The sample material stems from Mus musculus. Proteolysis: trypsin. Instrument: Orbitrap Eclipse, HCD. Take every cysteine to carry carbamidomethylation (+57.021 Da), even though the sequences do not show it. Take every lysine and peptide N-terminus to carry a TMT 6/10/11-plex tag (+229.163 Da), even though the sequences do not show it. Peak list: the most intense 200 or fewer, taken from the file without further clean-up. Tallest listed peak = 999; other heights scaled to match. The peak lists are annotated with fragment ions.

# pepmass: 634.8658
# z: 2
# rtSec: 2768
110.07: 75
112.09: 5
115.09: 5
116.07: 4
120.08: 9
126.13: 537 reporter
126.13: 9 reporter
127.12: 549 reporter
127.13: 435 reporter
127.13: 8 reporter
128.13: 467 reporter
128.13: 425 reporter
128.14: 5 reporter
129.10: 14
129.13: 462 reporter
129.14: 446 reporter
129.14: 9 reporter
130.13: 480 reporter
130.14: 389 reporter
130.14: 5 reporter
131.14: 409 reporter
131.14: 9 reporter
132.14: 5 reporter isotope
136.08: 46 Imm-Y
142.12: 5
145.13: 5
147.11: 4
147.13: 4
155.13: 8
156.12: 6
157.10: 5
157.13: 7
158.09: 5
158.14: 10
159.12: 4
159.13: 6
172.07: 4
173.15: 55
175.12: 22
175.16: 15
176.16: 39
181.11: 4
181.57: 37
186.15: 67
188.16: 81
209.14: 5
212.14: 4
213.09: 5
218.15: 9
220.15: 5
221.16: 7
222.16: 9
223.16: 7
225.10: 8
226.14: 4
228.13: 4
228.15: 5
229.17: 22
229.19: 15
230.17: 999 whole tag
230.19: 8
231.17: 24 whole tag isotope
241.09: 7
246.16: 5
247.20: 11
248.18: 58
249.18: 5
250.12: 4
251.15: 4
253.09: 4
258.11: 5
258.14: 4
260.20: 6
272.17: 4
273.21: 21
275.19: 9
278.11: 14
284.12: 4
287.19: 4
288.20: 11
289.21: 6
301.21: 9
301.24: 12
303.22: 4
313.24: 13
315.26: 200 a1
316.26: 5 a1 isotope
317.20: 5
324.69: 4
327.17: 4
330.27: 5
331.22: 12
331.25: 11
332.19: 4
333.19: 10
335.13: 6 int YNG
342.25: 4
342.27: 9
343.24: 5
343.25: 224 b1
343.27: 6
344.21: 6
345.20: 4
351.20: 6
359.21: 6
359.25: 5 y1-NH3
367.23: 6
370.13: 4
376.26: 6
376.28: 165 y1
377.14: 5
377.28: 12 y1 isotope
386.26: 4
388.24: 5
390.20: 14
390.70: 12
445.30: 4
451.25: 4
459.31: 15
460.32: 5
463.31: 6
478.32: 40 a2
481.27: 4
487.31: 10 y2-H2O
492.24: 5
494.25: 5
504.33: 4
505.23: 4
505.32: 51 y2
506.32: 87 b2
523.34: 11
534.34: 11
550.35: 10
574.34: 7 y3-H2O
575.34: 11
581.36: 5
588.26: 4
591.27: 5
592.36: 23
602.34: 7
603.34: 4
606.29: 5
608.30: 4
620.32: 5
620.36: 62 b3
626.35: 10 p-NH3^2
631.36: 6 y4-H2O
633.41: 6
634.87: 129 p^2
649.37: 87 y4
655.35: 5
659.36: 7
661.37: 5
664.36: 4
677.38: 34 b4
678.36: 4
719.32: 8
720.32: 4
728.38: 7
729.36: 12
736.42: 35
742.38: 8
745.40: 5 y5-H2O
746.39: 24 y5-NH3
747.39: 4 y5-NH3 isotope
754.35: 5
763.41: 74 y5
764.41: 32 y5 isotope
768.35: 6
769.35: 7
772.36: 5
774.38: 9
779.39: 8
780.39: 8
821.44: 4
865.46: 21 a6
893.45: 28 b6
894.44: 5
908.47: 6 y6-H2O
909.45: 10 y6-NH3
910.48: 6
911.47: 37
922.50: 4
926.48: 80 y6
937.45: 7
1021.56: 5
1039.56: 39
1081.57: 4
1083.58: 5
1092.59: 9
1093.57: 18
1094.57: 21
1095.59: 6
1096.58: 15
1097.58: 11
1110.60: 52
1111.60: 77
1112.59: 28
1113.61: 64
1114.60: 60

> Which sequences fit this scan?
1. LYNGSEK (0.99)

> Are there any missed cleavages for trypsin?
No missed cleavages.

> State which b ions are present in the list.
b1, b2, b3, b4 and b6.